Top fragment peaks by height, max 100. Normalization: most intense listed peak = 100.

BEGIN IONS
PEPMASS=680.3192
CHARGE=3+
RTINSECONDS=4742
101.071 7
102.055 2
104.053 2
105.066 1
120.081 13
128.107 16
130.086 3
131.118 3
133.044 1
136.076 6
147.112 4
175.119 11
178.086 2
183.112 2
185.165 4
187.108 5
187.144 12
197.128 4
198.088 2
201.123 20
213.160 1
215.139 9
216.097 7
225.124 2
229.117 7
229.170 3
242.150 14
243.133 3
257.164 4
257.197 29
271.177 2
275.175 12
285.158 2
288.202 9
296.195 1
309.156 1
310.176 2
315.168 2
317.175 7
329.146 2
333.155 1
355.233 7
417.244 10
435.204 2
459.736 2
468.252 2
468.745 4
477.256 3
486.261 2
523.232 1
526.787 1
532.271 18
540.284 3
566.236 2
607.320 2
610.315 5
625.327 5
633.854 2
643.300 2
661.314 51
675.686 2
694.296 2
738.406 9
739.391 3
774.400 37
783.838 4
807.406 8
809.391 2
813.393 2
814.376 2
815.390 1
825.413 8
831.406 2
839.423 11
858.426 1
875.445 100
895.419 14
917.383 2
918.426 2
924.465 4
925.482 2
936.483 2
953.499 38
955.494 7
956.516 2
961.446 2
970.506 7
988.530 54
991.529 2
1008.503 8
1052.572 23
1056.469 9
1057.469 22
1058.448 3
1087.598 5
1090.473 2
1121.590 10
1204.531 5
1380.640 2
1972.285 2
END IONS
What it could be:
- DVNFAVANLC[+57.0215]QLQMC[+57.0215]QK [90%]
Molecular formula: C85H139N25O27S3 | Error: -3.8 ppm | Cleavages seen: 7 of 16 | Stretches of unproven order: D1-N3, F4-N8, L9-L12
Ions assigned:
y1 147.11
y2 275.18
y3 435.20
y4 566.24
y5 694.30
b3 329.15
b8 831.41
y1-NH3 130.09
y2-H2O 257.16
y7-NH3 918.43
b8-H2O 813.39
b8-NH3 814.38
a2 187.11
immonium Q 101.07
immonium M 104.05
immonium F 120.08
immonium C(cam) 133.04
Probably co-isolated: KPPNSTISQVLTIEDELR [z=3] - y1 175.12, y2 288.20, y3 417.24, y4 532.27, y5 661.31, y6 774.40, y7 875.45, y8 988.53, b10 1052.57, y9 1087.60

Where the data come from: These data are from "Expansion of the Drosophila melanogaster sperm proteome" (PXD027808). Derived from Drosophila melanogaster. Conditions of this sample: strain: w1118; material: sperm from seminal vesicles; time: 7 days old; medium: cornmeal medium. The protease here was trypsin. Acquisition instrument: Q Exactive.